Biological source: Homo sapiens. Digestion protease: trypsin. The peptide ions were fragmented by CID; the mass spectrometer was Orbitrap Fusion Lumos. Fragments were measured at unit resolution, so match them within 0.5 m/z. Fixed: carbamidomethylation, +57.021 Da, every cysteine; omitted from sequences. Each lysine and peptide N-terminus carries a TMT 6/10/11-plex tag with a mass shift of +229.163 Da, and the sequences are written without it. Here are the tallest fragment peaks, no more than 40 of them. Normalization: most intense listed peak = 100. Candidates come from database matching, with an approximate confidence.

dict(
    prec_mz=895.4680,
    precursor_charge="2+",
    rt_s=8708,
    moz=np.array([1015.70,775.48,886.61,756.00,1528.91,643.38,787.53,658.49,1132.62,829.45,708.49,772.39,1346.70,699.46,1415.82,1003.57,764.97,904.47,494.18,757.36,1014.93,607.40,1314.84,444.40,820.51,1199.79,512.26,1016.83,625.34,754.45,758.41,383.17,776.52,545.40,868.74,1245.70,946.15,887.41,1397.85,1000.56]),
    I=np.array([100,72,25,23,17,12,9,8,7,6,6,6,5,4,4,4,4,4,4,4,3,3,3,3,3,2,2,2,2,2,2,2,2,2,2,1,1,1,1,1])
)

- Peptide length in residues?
  14 amino acid residues.

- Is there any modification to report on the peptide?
  Nope.

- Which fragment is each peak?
  444.40 is b2, 545.40 is b3, 658.49 is b4, 757.36 is y7-H2O, 775.48 is y7, 776.52 is y7 isotope, 787.53 is b5, 886.61 is b6, 904.47 is y8, 1003.57 is y9, 1015.70 is b7, 1016.83 is b7 isotope, 1132.62 is y10, 1199.79 is b9, 1245.70 is y11, 1314.84 is b10, 1346.70 is y12, 1397.85 is b11-H2O, 1415.82 is b11, 1528.91 is b12

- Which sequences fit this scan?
  TITLEVEPSDTIEN
Confidence in the match: almost certain, 99%

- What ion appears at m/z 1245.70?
  m/z 1245.70 is labelled y11, which refers to the last 11 residues (LEVEPSDTIEN), charge 1+.